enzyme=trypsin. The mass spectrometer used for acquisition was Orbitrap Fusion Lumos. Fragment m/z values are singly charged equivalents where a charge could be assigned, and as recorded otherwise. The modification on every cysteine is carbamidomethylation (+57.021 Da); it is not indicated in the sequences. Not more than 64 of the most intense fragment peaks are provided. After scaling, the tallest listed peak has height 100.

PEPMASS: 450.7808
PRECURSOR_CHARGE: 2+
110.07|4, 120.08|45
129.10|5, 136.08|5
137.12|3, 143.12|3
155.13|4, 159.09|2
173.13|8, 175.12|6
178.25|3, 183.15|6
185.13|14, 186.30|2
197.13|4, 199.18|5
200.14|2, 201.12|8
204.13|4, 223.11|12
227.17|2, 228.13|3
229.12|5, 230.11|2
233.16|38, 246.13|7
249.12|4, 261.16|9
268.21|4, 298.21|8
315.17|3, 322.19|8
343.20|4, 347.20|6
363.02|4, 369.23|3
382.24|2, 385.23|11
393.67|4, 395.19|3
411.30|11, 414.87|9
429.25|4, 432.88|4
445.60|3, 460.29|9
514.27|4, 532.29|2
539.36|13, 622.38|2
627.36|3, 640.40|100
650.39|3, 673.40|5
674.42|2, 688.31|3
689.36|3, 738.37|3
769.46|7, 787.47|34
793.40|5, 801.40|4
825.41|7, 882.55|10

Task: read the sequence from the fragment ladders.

The precursor is at m/z 450.7808, its charge is 2+, and its neutral mass is 899.547 Da.

y series, reading in from the C-terminus, initial value water plus a proton (19.018):
y1 185.13: +166.11 = R(+10.01)
y2 298.21: +113.08 = L/I
y3 411.30: +113.09 = L/I
y4 539.36: +128.06 = Q
y5 640.40: +101.04 = T
y6 787.47: +147.07 = F
What is left from the last y ion to MH+: 113.08 = L/I

Result: LFTQILR(+10.01), 899.547 Da (calculated). These steps cannot tell L from I.

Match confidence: 99%
Marked peaks: 185.13 y(1), 298.21 y(2), 411.30 y(3), 539.36 y(4), 640.40 y(5), 787.47 y(6), 261.16 b(2), 769.46 y(6)-H2O, 385.23 y(6)-H2O^2, 233.16 a(2), 199.18 IL-CO internal, 227.17 IL internal, 230.11 TQ internal, 249.12 FT internal, 343.20 TQI internal, 120.08 immonium F